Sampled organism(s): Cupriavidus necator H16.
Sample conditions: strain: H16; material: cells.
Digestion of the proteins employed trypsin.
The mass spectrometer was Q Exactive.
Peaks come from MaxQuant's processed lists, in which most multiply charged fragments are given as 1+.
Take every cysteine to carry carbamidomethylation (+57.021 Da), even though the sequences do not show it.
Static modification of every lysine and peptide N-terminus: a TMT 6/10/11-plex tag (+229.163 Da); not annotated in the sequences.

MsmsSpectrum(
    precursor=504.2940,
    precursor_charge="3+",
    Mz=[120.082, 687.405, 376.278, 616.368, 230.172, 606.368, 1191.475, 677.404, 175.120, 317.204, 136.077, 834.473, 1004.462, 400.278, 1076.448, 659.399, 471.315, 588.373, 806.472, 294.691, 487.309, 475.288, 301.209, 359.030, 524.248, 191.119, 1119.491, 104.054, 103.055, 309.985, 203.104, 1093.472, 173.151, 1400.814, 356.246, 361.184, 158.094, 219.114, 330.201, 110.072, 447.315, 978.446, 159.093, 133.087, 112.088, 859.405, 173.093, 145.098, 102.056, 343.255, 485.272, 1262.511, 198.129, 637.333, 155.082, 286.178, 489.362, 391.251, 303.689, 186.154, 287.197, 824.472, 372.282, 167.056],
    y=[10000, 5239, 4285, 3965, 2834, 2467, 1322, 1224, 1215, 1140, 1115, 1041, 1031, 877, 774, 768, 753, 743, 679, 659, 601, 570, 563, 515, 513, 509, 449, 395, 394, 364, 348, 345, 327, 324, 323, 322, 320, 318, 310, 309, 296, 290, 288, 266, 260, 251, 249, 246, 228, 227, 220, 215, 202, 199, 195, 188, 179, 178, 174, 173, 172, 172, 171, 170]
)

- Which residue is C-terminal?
  K = lysine.

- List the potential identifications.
  SWLAFATEK (0.99)

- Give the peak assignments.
  120.082 → imm. F
687.405 → b4
376.278 → y1
616.368 → b3
230.172 → whole tag
606.368 → y3
677.404 → y4
317.204 → b1
834.473 → b5
659.399 → y4-H2O
588.373 → a3
487.309 → y2-H2O
475.288 → a2
191.119 → int AF-CO
219.114 → int AF
330.201 → y4-H2O 2+
159.093 → imm. W
173.093 → int AT
145.098 → int AT-CO
102.056 → imm. E
485.272 → b2-H2O
155.082 → int AT-H2O
303.689 → y3 2+
824.472 → y5

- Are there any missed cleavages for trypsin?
  No site was missed.